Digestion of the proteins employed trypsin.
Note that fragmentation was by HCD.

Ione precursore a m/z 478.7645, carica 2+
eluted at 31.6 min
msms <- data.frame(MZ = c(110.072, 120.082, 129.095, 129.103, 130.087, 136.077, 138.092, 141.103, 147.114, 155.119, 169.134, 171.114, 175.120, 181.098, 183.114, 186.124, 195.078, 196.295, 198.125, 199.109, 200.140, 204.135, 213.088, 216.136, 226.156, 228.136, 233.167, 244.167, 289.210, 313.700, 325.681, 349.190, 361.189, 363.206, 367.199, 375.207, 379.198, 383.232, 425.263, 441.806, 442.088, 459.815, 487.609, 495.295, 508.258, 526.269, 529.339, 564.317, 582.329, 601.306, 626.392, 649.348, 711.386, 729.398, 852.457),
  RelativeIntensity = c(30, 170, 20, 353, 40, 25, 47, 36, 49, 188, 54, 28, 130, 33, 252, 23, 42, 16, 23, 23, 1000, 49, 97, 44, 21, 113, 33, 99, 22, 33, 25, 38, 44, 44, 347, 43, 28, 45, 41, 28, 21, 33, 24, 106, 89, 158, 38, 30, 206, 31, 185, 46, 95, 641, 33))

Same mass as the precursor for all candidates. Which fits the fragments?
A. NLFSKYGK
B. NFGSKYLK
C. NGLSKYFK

A fits best.

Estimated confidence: very high
Identified fragments: [(120.082, "imm. F"), (129.103, "y1-H2O"), (130.087, "y1-NH3"), (136.077, "imm. Y"), (147.114, "y1"), (186.124, "y2-H2O"), (198.125, "int. SK-H2O"), (200.140, "a2"), (204.135, "y2"), (216.136, "int. SK"), (228.136, "b2"), (349.190, "y3-H2O"), (361.189, "int. SKY-H2O"), (363.206, "int. FSK"), (367.199, "y3"), (375.207, "b3"), (379.198, "int. SKY"), (495.295, "y4"), (526.269, "int. FSKY"), (564.317, "y5-H2O"), (582.329, "y5"), (711.386, "y6-H2O"), (729.398, "y6")]